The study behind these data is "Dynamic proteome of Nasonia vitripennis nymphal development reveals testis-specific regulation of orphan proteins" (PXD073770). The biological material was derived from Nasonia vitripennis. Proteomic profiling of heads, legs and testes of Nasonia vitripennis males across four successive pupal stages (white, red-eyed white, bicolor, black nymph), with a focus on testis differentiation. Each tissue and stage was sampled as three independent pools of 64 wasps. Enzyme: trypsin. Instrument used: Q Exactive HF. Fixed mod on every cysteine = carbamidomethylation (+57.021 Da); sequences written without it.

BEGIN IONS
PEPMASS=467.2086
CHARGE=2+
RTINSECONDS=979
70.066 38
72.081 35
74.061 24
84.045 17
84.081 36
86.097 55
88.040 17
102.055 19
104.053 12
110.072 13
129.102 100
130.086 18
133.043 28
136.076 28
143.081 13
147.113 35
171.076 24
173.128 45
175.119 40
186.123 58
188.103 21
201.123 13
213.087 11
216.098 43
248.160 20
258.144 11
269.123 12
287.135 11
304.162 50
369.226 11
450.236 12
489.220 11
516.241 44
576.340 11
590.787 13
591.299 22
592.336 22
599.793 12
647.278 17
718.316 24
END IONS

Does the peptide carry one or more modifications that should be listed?
No modification to report.

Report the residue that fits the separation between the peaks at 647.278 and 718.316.
For a gap of 71.038, the match is alanine (A), with residue mass 71.037.

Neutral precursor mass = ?
932.403 Da = 2 × (m/z − 1.00728).

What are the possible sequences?
1. NTAMPDER (0.99)

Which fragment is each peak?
{"70.07": "imm. P", "74.06": "imm. T", "84.05": "imm. E-H2O", "88.04": "imm. D", "102.06": "imm. E", "104.05": "imm. M", "175.12": "y1", "188.10": "a2", "216.10": "b2", "269.12": "b3-H2O", "287.14": "b3", "304.16": "y2", "516.24": "y4", "647.28": "y5", "718.32": "y6"}

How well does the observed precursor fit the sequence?
We calculate m/z 467.2084, so the error is +0.5 ppm.

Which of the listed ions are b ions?
b2 and b3.

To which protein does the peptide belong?
Alpha-actinin, sarcomeric (A0A7M7QDL0), residues 258 to 265 (not unique: other genes encoding it, 1).

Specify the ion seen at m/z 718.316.
m/z 718.316 is due to y6, that is, the last 6 residues (AMPDER), charge 1+.